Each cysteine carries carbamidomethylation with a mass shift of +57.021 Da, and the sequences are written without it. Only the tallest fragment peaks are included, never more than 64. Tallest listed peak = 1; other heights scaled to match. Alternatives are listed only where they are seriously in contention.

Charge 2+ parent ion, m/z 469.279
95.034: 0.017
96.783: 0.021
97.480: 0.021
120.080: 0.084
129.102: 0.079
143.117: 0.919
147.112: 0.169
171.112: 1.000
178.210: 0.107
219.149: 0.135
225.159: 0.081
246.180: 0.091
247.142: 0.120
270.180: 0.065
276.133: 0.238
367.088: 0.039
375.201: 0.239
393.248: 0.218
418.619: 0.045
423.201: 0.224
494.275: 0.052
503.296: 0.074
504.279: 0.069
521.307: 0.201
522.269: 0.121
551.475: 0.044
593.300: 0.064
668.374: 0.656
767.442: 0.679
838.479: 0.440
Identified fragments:
147.112	y1
246.180	y2
393.248	y3
521.307	y4
668.374	y5
767.442	y6
838.479	y7
171.112	b2
270.180	b3
129.102	y1-H2O
503.296	y4-H2O
504.279	y4-NH3
143.117	a2
219.149	internal VF-CO
247.142	internal VF
276.133	internal FQ
375.201	internal VFQ
423.201	internal FQF
522.269	internal VFQF
120.080	immonium F
First choice: VAVFQFVK, probability 99%
PTMs: none | Chemical formula: C47H72N10O10 | Theoretical neutral mass: 936.5433 Da | Backbone bonds with an ion: 7 of 7 | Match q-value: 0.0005 | Measured neutral mass: 936.543 Da | Stretches of unproven order: none

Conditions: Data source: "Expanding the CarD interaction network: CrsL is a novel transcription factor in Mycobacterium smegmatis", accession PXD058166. The sample originates from Mycolicibacterium smegmatis. Sample details: material: cells; genotype: CarD-FLAG; treatment: anhydrotetracycline induction; dose: 1 ng/mL anhydrotetracycline; time: stationary phase (24 h); medium: Middlebrook 7H9 with 0.2% glycerol and 0.05% Tween 80; extract: anti-FLAG immunoprecipitation eluate. Cleaved with trypsin. Instrument used: Orbitrap Fusion Lumos. Fragmentation used: HCD.